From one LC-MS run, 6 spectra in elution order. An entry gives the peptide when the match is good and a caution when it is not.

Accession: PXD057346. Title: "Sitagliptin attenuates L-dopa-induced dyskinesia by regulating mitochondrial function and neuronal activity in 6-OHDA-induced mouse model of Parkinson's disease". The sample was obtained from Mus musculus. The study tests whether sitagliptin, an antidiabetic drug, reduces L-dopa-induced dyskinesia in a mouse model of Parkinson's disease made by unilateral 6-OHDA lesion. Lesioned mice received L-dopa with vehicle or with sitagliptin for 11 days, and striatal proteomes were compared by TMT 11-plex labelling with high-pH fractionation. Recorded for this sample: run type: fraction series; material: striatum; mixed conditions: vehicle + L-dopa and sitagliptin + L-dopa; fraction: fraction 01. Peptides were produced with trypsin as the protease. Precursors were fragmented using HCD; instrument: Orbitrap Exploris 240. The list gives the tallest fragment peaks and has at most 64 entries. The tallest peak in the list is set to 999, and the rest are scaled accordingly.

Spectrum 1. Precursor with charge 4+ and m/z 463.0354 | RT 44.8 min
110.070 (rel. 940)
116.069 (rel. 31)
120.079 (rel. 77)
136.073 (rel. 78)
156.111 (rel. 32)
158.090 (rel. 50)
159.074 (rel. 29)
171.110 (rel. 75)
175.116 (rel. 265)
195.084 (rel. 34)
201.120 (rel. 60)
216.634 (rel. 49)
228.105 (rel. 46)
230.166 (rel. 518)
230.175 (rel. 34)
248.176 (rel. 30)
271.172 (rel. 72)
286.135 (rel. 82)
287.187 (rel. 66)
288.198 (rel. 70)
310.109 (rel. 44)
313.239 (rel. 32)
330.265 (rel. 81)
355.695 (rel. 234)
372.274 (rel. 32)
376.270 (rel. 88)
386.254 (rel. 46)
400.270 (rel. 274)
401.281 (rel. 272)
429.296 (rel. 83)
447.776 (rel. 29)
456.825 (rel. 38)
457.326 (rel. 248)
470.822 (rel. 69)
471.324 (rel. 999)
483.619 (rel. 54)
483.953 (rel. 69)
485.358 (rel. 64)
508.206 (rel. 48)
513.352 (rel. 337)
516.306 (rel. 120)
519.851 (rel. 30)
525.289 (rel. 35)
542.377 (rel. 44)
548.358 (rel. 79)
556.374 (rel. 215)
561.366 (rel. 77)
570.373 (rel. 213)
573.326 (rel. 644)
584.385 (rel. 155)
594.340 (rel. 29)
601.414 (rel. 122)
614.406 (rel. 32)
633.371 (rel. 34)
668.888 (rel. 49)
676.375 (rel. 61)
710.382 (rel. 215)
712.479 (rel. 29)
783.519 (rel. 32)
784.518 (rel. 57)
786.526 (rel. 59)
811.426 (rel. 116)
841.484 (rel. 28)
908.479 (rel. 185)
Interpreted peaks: [(175.116, "y1 +R"), (288.198, "y2 +I"), (401.281, "y3 +I"), (516.306, "y4 +D"), (573.326, "y5 +G"), (710.382, "y6 +H"), (355.695, "y6²⁺"), (811.426, "y7 +T"), (908.479, "y8 +P"), (633.371, "y9²⁺ +K(tmt)"), (668.888, "y10²⁺ +A"), (483.953, "y11³⁺ +L"), (287.187, "b1 +(tmt)-G"), (400.270, "b2 +L"), (513.352, "b3 +L"), (584.385, "b4 +A"), (471.324, "b5²⁺ +K(tmt)"), (519.851, "b6²⁺ +P"), (570.373, "b7²⁺ +T"), (483.619, "b10³⁺ +HGD"), (158.090, "y1-NH3"), (271.172, "y2-NH3"), (561.366, "b7-H2O²⁺"), (372.274, "a2"), (485.358, "a3"), (195.084, "int(HG)"), (286.135, "int(GDI)"), (310.109, "int(HGD)"), (429.296, "int(AK(tmt))"), (508.206, "int(PTHGD)"), (542.377, "int(LAK(tmt))"), (110.070, "imm. H"), (230.166, "intact tag")]
Rank 1: (tmt)-GLLAK(tmt)PTHGDIIR
Probability correct: 0.99
Alternative assignments: none
PTMs: a TMT 6/10/11-plex tag on the N-terminus and a TMT 6/10/11-plex tag on K5 | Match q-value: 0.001 | Protein match: Ornithine aminotransferase, mitochondrial (Oat, P29758) | Position in protein: 401-413 | Taxon: Mus musculus | Termini: one end was not made by the enzyme

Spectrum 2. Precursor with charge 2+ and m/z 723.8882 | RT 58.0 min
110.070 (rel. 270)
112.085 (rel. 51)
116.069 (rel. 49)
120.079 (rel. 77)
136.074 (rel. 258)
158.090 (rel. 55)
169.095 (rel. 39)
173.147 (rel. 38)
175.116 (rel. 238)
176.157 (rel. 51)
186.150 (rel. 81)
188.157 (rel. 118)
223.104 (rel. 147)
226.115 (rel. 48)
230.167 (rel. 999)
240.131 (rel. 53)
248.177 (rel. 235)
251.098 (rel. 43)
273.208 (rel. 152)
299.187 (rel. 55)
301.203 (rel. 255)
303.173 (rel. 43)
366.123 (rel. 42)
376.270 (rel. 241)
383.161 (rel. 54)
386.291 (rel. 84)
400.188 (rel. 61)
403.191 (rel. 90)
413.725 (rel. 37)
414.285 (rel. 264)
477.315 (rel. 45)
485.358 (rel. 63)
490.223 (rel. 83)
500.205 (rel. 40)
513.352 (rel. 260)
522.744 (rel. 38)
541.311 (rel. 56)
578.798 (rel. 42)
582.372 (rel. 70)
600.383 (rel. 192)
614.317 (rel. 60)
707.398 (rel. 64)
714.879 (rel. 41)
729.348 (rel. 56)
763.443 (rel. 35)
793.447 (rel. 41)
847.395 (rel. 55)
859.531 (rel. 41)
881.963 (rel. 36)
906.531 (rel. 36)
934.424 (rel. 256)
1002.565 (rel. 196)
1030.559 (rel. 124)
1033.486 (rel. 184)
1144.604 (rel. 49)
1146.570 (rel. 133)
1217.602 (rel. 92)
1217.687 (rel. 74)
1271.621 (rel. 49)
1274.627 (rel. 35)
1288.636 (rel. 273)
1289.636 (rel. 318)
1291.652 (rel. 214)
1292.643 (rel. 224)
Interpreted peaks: [(175.116, "y1 +R"), (303.173, "y2 +Q"), (847.395, "y7"), (934.424, "y8 +S"), (1033.486, "y9 +V"), (1146.570, "y10 +L"), (301.203, "b1 +(tmt)-A"), (414.285, "b2 +L"), (513.352, "b3 +V"), (600.383, "b4 +S"), (763.443, "b5 +Y"), (1030.559, "b8 +D(-h2o)GL"), (1144.604, "b9 +N"), (158.090, "y1-NH3"), (400.188, "y3-NH3"), (582.372, "b4-H2O"), (273.208, "a1"), (386.291, "a2"), (485.358, "a3"), (1002.565, "a8"), (714.879, "precursor-H2O²⁺"), (112.085, "imm. R-NH3"), (136.074, "imm. Y"), (230.167, "intact tag")]
Rank 1: (tmt)-ALVSYD(-h2o)GLNQR
Probability correct: 0.85
Alternative assignments: none
PTMs: a TMT 6/10/11-plex tag on the N-terminus and dehydration on D6 | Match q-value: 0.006 | Protein match: Mammalian ependymin-related protein 1 (Epdr1, Q99M71) | Position in protein: 65-75 | Taxon: Mus musculus

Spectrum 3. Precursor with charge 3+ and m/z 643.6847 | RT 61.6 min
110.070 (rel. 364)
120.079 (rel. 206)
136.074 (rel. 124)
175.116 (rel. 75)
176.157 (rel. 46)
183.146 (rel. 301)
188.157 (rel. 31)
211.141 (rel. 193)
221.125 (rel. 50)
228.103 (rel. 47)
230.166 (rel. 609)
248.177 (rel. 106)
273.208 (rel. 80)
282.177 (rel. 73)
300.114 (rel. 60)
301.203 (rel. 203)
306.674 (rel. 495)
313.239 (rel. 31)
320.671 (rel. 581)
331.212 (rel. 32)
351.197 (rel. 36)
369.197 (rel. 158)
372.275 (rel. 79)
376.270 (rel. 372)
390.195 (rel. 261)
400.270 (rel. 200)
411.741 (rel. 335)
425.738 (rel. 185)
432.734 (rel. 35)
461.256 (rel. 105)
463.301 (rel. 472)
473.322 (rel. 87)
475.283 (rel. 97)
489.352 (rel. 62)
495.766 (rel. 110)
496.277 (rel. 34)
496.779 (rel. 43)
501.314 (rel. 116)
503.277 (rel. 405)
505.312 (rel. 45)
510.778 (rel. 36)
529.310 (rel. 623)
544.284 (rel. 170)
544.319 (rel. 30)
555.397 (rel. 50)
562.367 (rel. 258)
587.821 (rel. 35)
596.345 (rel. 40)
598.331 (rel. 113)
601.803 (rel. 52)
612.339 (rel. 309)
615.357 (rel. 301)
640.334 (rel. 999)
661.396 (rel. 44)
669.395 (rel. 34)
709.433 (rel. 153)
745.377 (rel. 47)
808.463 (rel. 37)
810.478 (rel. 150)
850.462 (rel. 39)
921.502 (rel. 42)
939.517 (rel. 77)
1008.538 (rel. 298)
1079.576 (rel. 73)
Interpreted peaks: [(376.270, "y1 +K(tmt)"), (463.301, "y2 +S"), (562.367, "y3 +V"), (709.433, "y4 +F"), (810.478, "y5 +T"), (939.517, "y6 +E"), (1008.538, "y7 +S(-h2o)"), (1079.576, "y8 +A"), (390.195, "b1 +(tmt)-C(cam)"), (503.277, "b2 +L"), (640.334, "b3 +H"), (320.671, "b3²⁺"), (369.197, "b4²⁺ +P"), (850.462, "b5 +L"), (425.738, "b5²⁺"), (921.502, "b6 +A"), (461.256, "b6²⁺"), (495.766, "b7²⁺ +S(-h2o)"), (601.803, "b9-H2O²⁺"), (475.283, "a2"), (612.339, "a3"), (183.146, "int(PL-CO)"), (211.141, "int(PL)"), (282.177, "int(PLA)"), (300.114, "int(S(-h2o)ET)"), (351.197, "int(PLAS(-h2o))"), (110.070, "imm. H"), (120.079, "imm. F"), (230.166, "intact tag")]
Rank 1: (tmt)-C(cam)LHPLAS(-h2o)ETFVSK(tmt)
Probability correct: 0.90
Alternative assignments: none
PTMs: a TMT 6/10/11-plex tag on the N-terminus, carbamidomethylation on C1, dehydration on S7 and a TMT 6/10/11-plex tag on K13 | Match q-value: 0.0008 | Protein match: Four and a half LIM domains protein 1 (Fhl1, P97447) | Position in protein: 71-83 | Taxon: Mus musculus

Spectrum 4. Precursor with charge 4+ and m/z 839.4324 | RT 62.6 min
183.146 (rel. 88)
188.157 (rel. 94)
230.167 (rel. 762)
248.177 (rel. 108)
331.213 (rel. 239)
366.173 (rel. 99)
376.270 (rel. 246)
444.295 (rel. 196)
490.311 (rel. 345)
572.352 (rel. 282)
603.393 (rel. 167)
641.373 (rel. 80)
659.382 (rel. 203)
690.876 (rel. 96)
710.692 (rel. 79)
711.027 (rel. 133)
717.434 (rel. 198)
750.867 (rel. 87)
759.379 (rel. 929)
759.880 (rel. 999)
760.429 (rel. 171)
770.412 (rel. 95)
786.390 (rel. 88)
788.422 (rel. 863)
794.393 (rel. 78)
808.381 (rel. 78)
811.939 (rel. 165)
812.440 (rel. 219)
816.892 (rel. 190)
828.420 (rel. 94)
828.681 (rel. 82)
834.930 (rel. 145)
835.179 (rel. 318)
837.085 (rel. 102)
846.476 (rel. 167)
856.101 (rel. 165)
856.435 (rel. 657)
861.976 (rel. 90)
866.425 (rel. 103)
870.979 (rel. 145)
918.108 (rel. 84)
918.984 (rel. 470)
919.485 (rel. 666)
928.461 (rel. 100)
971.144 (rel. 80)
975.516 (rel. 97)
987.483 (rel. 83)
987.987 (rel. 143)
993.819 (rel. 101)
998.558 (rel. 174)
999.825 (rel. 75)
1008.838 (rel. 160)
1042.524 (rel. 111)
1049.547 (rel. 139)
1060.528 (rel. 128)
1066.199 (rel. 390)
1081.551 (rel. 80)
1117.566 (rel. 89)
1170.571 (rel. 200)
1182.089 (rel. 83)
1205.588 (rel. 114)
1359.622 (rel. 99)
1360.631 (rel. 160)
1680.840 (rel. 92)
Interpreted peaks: [(376.270, "y1 +K(tmt)"), (490.311, "y2 +N"), (603.393, "y3 +L"), (717.434, "y4 +N"), (846.476, "y5 +E"), (975.516, "y6 +E"), (759.379, "y11²⁺"), (816.892, "y12²⁺ +N(deam)"), (866.425, "y13²⁺ +V"), (987.483, "y15²⁺ +LE"), (710.692, "y16³⁺ +R"), (856.101, "y20³⁺"), (331.213, "b1 +(tmt)-T"), (444.295, "b2 +L"), (572.352, "b3 +Q"), (659.382, "b4 +S"), (788.422, "b5 +E"), (998.558, "b7 +PL"), (690.876, "b10²⁺ +PER"), (811.939, "b12²⁺ +LE"), (918.984, "b14²⁺ +VN(deam)"), (750.867, "y11-NH3²⁺"), (808.381, "y12-NH3²⁺"), (641.373, "b4-H2O"), (770.412, "b5-H2O"), (1081.551, "b17-NH3²⁺"), (760.429, "a5"), (834.930, "precursor-NH3⁴⁺"), (230.167, "intact tag"), (711.027, "y16³⁺ iso1"), (759.880, "y11²⁺ iso1"), (812.440, "b12²⁺ iso1"), (835.179, "precursor-NH3⁴⁺ iso1"), (856.435, "y20³⁺ iso1"), (919.485, "b14²⁺ iso1"), (987.987, "y15²⁺ iso1")]
Rank 1: (tmt)-TLQSEPLPERLEVN(deam)GREAEEENLNK(tmt) as its M+1 isotope
Probability correct: 0.90
Alternative assignments: none
PTMs: a TMT 6/10/11-plex tag on the N-terminus, deamidation on N14 and a TMT 6/10/11-plex tag on K25 | Protein match: Double-stranded RNA-binding protein Staufen homolog 1 (Stau1, Q9Z108) | Position in protein: 71-95 | Taxon: Mus musculus

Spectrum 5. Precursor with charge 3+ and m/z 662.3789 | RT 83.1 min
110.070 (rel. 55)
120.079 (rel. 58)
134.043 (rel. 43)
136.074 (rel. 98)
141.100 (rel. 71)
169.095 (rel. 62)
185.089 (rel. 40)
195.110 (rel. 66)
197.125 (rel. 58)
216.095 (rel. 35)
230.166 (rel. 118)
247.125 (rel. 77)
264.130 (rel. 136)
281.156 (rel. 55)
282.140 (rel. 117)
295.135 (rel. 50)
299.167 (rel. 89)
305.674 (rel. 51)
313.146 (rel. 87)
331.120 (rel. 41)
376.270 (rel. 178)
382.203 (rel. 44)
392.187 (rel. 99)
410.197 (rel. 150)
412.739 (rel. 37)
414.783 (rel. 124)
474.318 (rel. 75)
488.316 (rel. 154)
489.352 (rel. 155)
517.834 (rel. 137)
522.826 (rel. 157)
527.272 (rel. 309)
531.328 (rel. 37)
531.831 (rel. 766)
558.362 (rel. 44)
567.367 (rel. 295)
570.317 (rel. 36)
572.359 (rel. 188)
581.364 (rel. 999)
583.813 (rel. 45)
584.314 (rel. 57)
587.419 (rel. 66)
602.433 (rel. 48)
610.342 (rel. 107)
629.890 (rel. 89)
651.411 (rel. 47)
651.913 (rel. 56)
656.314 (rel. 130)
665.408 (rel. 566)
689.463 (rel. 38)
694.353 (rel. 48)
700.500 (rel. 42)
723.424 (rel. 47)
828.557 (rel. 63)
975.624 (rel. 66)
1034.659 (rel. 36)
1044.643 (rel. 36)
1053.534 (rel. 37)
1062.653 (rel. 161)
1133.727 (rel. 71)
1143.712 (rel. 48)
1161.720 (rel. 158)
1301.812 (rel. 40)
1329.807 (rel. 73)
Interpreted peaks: [(134.043, "y1 +D"), (247.125, "y2 +L"), (656.314, "y6"), (587.419, "b1 +(tmt)-K(tmt)"), (700.500, "b2 +I"), (828.557, "b3 +Q"), (414.783, "b3²⁺"), (975.624, "b4 +F"), (488.316, "b4²⁺"), (1062.653, "b5 +S"), (531.831, "b5²⁺"), (1161.720, "b6 +V"), (581.364, "b6²⁺"), (629.890, "b7²⁺ +P"), (1329.807, "b8 +A"), (665.408, "b8²⁺"), (1044.643, "b5-H2O"), (522.826, "b5-H2O²⁺"), (1143.712, "b6-H2O"), (572.359, "b6-H2O²⁺"), (1034.659, "a5"), (1133.727, "a6"), (1301.812, "a8"), (141.100, "int(PA-CO)"), (169.095, "int(PA)"), (185.089, "int(PS)"), (195.110, "int(PP)"), (197.125, "int(VP)"), (216.095, "int(SQ)"), (264.130, "int(PPS-H2O)"), (282.140, "int(PPS)"), (295.135, "int(PSQ-H2O)"), (313.146, "int(PSQ)"), (410.197, "int(PPSQ)"), (120.079, "imm. F"), (230.166, "intact tag")]
Rank 1: (tmt)-K(tmt)IQFSVPAPPSQLD
Probability correct: 0.99
Alternative assignments: none
PTMs: a TMT 6/10/11-plex tag on the N-terminus and a TMT 6/10/11-plex tag on K1 | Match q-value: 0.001 | Protein match: Protein phosphatase 1 regulatory subunit 1B (Ppp1r1b, Q60829) | Position in protein: 8-21 | Taxon: Mus musculus | Termini: one end was not made by the enzyme

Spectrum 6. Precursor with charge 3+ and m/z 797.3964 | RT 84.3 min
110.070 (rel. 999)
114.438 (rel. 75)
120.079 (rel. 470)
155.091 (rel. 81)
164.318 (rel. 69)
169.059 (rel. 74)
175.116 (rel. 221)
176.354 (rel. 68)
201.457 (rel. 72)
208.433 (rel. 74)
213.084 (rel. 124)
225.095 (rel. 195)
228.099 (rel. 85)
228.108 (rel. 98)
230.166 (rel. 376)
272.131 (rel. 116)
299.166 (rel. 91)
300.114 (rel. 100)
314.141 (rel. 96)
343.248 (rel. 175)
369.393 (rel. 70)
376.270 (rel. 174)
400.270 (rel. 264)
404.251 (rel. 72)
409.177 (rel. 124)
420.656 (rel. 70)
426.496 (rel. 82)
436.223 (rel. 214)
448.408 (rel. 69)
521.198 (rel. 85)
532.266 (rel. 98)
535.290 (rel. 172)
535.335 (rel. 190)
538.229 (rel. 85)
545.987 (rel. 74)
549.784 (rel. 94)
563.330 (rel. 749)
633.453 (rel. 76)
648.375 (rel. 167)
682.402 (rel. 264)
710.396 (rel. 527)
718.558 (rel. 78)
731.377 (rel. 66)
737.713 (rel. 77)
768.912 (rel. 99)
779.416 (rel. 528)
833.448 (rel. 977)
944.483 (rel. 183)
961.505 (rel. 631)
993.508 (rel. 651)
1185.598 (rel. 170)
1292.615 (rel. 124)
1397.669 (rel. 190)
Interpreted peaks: [(175.116, "y1 +R"), (436.223, "y3 +FN"), (535.290, "y4 +V"), (648.375, "y5 +I"), (833.448, "y7 +GQ"), (961.505, "y8 +Q"), (549.784, "y9²⁺ +H"), (1185.598, "y10 +S"), (1397.669, "y12 +PD"), (343.248, "b1 +(tmt)-L"), (400.270, "b2 +G"), (563.330, "b3 +Y"), (710.396, "b4 +F"), (779.416, "b5 +S(-h2o)"), (993.508, "b7 +VD"), (1292.615, "b10 +PDS"), (272.131, "y2-NH3"), (944.483, "y8-NH3"), (535.335, "a3"), (682.402, "a4"), (213.084, "int(DP)"), (225.095, "int(SH)"), (299.166, "int(GQI)"), (300.114, "int(PDS)"), (314.141, "int(QGQ)"), (110.070, "imm. H"), (120.079, "imm. F"), (230.166, "intact tag")]
Rank 1: (tmt)-LGYFS(-h2o)VDPDSHQGQIVFNR
Probability correct: 0.80
Alternative assignments: (tmt)-LGYFSVD(-h2o)PDSHQGQIVFNR 0.10
Protein match: Glutamine--tRNA ligase (Qars1, Q8BML9) | Position in protein: 746-764 | Taxon: Mus musculus